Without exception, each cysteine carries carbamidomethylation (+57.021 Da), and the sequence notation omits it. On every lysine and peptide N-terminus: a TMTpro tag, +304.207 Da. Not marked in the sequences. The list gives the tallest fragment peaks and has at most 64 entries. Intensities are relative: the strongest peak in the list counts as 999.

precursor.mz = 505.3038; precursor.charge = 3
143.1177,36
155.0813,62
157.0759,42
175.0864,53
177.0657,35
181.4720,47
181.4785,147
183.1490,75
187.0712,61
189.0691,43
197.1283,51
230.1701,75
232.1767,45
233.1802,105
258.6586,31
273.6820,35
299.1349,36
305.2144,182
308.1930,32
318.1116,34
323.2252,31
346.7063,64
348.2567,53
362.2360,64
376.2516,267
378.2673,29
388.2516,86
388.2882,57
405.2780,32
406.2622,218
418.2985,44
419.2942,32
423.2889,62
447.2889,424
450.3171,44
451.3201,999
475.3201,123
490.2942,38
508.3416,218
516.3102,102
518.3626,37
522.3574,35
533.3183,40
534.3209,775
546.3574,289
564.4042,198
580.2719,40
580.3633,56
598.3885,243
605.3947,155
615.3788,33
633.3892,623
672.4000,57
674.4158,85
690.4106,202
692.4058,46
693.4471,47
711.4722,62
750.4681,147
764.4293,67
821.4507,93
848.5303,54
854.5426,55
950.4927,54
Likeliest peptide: TQVMGEIK 99%
Elemental formula: C54[13C]14H118N12[15N]4O19S | Calculated monoisotopic mass: 1512.8831 Da | Mass error: +4.3 ppm | Bond coverage: 7 of 7 | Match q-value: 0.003 | Neutral mass: 1512.890 Da | Order not shown by the fragments: none
Matched peaks:
187.0712  int. GE
189.0691  int. MG
305.2144  intact tag
318.1116  int. MGE
378.2673  a(1)
406.2622  b(1)
451.3201  y(1)
516.3102  b(2)-H2O
534.3209  b(2)
564.4042  y(2)
605.3947  a(3)
615.3788  b(3)-H2O
633.3892  b(3)
693.4471  y(3)
750.4681  y(4)
764.4293  b(4)
821.4507  b(5)
950.4927  b(6)

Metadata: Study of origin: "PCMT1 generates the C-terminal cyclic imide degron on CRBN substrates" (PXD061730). Species in the dataset: Homo sapiens and Mus musculus. Conditions of this sample: run type: fraction series; material: hippocampus; tmt channels: wild type and Crbn knockout mice (4 each); fraction: 10. Proteolytic enzyme: trypsin. Tandem mass spectra were obtained on Orbitrap Eclipse by means of HCD fragmentation.